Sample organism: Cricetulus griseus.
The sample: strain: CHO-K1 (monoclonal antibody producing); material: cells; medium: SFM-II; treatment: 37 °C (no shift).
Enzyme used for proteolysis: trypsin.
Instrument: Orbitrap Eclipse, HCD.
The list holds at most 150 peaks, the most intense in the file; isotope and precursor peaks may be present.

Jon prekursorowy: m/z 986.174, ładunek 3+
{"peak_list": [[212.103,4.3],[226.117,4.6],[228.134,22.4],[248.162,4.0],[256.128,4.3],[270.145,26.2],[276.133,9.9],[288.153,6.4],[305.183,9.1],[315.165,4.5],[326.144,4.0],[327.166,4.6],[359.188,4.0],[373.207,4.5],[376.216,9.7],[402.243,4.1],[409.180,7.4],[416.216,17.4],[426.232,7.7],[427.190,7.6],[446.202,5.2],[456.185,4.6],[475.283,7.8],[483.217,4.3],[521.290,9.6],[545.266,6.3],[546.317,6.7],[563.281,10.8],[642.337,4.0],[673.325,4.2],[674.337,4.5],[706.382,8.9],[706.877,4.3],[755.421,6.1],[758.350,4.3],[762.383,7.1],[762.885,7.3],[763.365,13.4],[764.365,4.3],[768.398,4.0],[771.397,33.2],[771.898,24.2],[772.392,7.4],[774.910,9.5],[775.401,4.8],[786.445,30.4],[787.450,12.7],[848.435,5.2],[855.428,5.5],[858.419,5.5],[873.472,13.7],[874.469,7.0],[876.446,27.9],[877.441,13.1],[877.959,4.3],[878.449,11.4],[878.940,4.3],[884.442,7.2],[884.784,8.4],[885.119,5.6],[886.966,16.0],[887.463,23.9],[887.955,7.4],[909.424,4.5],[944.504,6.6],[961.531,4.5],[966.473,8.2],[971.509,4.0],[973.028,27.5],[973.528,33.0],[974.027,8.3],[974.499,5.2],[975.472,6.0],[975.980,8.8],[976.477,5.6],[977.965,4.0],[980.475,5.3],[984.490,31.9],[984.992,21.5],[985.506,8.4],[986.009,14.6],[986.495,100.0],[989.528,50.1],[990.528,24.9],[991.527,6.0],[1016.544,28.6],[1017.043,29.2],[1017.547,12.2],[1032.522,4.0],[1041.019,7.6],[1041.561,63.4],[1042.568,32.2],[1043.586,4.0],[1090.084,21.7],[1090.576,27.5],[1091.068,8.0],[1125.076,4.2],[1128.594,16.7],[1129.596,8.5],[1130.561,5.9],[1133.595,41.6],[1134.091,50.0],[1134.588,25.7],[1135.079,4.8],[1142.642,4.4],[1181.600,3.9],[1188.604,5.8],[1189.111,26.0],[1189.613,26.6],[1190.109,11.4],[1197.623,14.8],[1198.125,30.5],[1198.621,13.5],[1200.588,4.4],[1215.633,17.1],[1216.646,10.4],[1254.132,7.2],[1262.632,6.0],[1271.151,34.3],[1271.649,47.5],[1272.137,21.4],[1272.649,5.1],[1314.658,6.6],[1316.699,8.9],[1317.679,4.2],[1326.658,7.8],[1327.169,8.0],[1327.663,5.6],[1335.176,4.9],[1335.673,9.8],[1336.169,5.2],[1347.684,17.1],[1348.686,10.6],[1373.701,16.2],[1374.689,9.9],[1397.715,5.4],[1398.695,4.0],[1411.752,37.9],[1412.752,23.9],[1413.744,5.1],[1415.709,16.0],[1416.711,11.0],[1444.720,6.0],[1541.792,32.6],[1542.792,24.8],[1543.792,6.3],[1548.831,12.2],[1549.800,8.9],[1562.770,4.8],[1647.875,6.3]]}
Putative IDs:
1. TSVQFQSFSPTVVHPGDLQNQLAVQTK (99%)
Modified residues: none
Chemical formula: C131H206N36O42
Theoretical neutral mass: 2955.5090 Da
Matched intensity: 38%
Explained peaks: y(2) 248.162, b(3)-H2O 270.145, b(3) 288.153, internal SVQ 315.165, y(3)-NH3 359.188, y(3) 376.216, b(4) 416.216, y(4) 475.283, b(5)-H2O 545.266, y(5) 546.317, b(5) 563.281, b(6)-H2O 673.325, y(13) 2+ 706.382, y(13) 2+ 13C 706.877, y(14) 2+ 774.910, y(18) 2+ 973.028, y(18) 2+ 13C 973.528, y(18) 2+ 13C2 974.027, y(19) 2+ 1016.544, y(19) 2+ 13C 1017.043, y(19) 2+ 13C2 1017.547, y(20) 2+ 1090.084, y(21) 2+ 1133.595, y(21) 2+ 13C 1134.091, y(21) 2+ 13C2 1134.588, y(10) 1142.642, y(22)-H2O 2+ 1188.604, y(22)-NH3 2+ 1189.111, y(22)-NH3 2+ 13C 1189.613, y(22)-NH3 2+ 13C2 1190.109, y(22) 2+ 1197.623, y(22) 2+ 13C 1198.125, y(22) 2+ 13C2 1198.621, y(23)-NH3 2+ 1262.632, y(23) 2+ 1271.151, y(23) 2+ 13C 1271.649, y(24)-NH3 2+ 1326.658, y(24)-NH3 2+ 13C 1327.169, y(24)-NH3 2+ 13C2 1327.663, y(24) 2+ 1335.176, y(24) 2+ 13C 1335.673, y(24) 2+ 13C2 1336.169, y(13) 1411.752, y(13) 13C 1412.752, y(13) 13C2 1413.744, y(14) 1548.831, y(15) 1647.875
Probable co-eluting peptide: SFGDKDLILPNGGTPAGTSSPASPSSLLNR (3+), giving y(3) 402.243, b(7) 763.365, y(7) 786.445, y(8) 873.472, b(8) 876.446, b(9) 989.528, y(10) 1041.561, y(11) 1128.594, y(12) 1215.633, b(13) 1314.658, y(14) 1373.701, b(14) 1415.709, y(16) 1541.792